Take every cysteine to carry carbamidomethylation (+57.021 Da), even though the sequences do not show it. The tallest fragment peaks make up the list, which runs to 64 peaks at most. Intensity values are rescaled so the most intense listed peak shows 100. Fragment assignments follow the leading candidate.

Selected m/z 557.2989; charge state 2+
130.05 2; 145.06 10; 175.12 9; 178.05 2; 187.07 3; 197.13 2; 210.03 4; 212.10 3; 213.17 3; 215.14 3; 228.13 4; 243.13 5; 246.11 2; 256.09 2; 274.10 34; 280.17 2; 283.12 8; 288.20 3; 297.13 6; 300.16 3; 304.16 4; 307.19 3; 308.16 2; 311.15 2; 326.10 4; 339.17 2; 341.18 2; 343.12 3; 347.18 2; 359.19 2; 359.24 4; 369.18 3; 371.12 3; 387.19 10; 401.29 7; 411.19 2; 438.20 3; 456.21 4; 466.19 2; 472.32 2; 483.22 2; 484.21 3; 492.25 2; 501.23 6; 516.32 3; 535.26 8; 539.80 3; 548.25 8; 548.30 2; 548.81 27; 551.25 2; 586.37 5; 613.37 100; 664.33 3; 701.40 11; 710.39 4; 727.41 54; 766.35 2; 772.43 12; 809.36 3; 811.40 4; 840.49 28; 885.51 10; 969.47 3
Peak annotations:
* 175.12 = y1
* 288.20 = y2
* 401.29 = y3
* 516.32 = y4
* 613.37 = y5
* 307.19 = y5++
* 727.41 = y6
* 840.49 = y7
* 145.06 = b2
* 274.10 = b3
* 387.19 = b4
* 501.23 = b5
* 710.39 = y6-NH3
* 256.09 = b3-H2O
* 369.18 = b4-H2O
* 483.22 = b5-H2O
* 484.21 = b5-NH3
* 246.11 = a3
* 359.19 = a4
* 548.30 = parent-H2O++
* 187.07 = int GE
* 212.10 = int NP
* 215.14 = int EL-CO
* 228.13 = int LN
* 243.13 = int EL
* 300.16 = int GEL
Match: SGELNPDIIR
Est. probability: 0.99
Other candidates: none close
Modifications: none
Monoisotopic mass: 1112.5826 Da
Precursor error: +0.6 ppm
Share of listed intensity explained: 64%
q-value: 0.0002
From protein: Indolepyruvate oxidoreductase subunit IorA (iorA, A0A916NV26)
Location: 305-314
Organism: Dehalococcoides mccartyi
Observed mass: 1112.583 Da

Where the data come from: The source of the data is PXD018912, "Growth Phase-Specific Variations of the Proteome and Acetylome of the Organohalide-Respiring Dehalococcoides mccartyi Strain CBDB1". Organism of origin: Dehalococcoides mccartyi CBDB1. Recorded for this sample: strain: CBDB1; material: cells; medium: carbonate-buffered synthetic medium with acetate, hydrogen and 1,2,3-trichlorobenzene. Enzyme: trypsin.